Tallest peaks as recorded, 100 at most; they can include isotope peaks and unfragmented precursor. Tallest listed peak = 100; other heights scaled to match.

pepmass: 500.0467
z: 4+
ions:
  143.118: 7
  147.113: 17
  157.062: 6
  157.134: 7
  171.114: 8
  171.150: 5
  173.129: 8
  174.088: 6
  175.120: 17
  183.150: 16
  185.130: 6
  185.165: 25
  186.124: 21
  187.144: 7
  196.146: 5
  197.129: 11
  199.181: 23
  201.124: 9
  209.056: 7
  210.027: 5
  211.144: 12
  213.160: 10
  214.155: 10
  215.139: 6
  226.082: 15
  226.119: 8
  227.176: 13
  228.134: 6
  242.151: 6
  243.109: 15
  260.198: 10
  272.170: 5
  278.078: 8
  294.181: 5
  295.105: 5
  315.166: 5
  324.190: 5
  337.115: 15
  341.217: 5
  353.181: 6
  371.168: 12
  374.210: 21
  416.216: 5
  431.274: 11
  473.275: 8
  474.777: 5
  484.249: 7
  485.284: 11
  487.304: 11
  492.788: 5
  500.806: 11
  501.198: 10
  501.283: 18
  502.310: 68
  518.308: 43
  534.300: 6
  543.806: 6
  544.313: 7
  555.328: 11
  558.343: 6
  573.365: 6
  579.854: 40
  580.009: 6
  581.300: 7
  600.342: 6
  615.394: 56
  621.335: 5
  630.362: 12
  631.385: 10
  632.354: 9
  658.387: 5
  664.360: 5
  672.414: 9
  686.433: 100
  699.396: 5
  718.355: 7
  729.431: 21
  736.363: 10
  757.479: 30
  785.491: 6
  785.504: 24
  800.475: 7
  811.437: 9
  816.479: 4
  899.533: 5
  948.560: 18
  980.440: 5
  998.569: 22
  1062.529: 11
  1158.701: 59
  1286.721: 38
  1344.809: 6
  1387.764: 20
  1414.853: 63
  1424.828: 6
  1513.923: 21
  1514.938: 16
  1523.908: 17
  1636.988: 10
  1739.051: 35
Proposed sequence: NQQIVAGKPLYVAIAQRK, probability 99%
Elemental formula: C90H153N27O24 | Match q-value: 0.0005 | Species: Saccharomyces cerevisiae | Precursor neutral mass: 1996.158 Da | Order not shown by the fragments: N1-Q2, G7-K8, P9-L10, Q16-R17
Peaks accounted for:
ion	m/z
y1	147.11
y3	431.27
y4	502.31
y5	615.39
y6	686.43
y7	785.50
y8	948.56
y10	1158.70
y10^2	579.85
y12^2	672.41
y13	1414.85
y14	1513.92
b2	243.11
b3	371.17
b4	484.25
y4-NH3	485.28
b2-NH3	226.08
internal-VA-CO	143.12
internal-AI-CO	157.13
internal-VA	171.11
internal-PL-CO	183.15
internal-AI	185.13
internal-IV-CO	185.17
internal-GK	186.12
internal-PL	211.14
internal-IV	213.16
internal-QI-CO	214.16
internal-VAG	228.13
internal-QI	242.15
internal-QIV	341.22
internal-PLY	374.21
internal-PLYV	473.28
internal-PLYVA	544.31
y14 iso1	1514.94

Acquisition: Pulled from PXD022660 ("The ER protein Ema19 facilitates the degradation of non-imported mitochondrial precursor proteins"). The study's record names Chlamydomonas reinhardtii and Saccharomyces cerevisiae. The proteins underwent trypsin digestion. Data acquired on Q Exactive HF. Multiply charged fragments may be listed at their singly charged m/z, since the data were charge-deconvoluted.